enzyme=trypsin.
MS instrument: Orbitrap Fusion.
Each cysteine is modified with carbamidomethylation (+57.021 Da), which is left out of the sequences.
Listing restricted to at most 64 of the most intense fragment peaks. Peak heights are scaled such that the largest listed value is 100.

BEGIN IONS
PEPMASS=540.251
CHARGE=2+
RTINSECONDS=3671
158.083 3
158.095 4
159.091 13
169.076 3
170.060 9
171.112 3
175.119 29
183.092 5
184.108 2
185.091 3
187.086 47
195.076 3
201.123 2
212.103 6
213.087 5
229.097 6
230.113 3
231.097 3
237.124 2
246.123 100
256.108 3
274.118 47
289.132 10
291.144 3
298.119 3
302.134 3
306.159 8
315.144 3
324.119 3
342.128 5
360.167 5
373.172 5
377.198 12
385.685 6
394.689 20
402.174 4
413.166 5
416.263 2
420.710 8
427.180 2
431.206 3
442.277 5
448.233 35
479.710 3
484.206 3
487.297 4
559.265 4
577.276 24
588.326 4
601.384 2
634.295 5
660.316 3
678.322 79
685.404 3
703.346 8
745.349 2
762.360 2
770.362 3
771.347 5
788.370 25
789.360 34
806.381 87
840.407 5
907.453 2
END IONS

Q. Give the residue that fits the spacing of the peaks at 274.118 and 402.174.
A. The difference is 128.056, which corresponds to glutamine (Q), residue mass 128.059.

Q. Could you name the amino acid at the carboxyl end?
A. Arginine [R].

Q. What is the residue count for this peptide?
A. It has 9 residues.

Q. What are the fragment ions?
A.
y1 175.119
y2 306.159
y3 377.198
y4 448.233
y5 577.276
y6 678.322
y7 806.381
b2 274.118
b3 402.174
y1-NH3 158.095
y2-NH3 289.132
y3-NH3 360.167
y4-NH3 431.206
y5-H2O 559.265
y6-H2O 660.316
y7-H2O 788.370
y7-NH3 789.360
y7-H2O++ 394.689
b2-H2O 256.108
a2 246.123
QT-H2O internal 212.103
TE-H2O internal 213.087
QT internal 230.113
TE internal 231.097
TEA internal 302.134
WQ internal 315.144
TEAA internal 373.172
imm. W 159.091

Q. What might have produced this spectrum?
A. SWQTEAAMR [confident]

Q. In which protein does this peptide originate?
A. Urocanate hydratase (hutU, Q5LRD6, Ruegeria pomeroyi), residues 22 to 30.